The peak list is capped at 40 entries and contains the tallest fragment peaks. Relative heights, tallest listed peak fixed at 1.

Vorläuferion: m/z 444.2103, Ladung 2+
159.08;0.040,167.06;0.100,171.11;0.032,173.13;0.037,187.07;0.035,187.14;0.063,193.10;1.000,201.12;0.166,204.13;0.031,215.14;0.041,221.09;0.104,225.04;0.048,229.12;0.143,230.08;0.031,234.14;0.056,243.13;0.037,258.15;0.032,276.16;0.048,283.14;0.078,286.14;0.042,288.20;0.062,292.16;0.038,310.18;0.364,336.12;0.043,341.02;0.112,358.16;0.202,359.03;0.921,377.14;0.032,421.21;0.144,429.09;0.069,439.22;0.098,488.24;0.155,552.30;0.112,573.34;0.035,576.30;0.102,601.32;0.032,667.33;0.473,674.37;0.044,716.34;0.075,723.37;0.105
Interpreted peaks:
- y2, 310.18
- y3, 439.22
- y4, 552.30
- y5, 667.33
- b2, 221.09
- b3, 336.12
- y2-18, 292.16
- y3-18, 421.21
- a2, 193.10
- internal DI-28, 201.12
- internal IE-28, 215.14
- internal DI, 229.12
- internal IE, 243.13
- internal DIE, 358.16
Plausible peptides: {"GYDIEYK": "99%"}
Molecular formula: C41H58N8O14 | Calculated mass: 886.4072 Da | Precursor error: -1.4 ppm | Backbone bonds with an ion: 4 of 6 | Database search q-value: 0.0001

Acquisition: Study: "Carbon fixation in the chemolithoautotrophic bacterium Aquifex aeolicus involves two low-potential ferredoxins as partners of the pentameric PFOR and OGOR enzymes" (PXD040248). Sample from Aquifex aeolicus. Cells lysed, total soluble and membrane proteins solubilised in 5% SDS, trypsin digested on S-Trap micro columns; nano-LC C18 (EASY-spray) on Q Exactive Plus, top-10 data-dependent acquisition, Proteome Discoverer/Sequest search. Experimental condition: strain: VF5; material: cells; medium: SME mineral medium with thiosulfate under H2/CO2; time: late exponential phase; extract: total protein extract (5% SDS), S-Trap digestion. Proteolysis was carried out with trypsin. The technique used to fragment the peptides was HCD.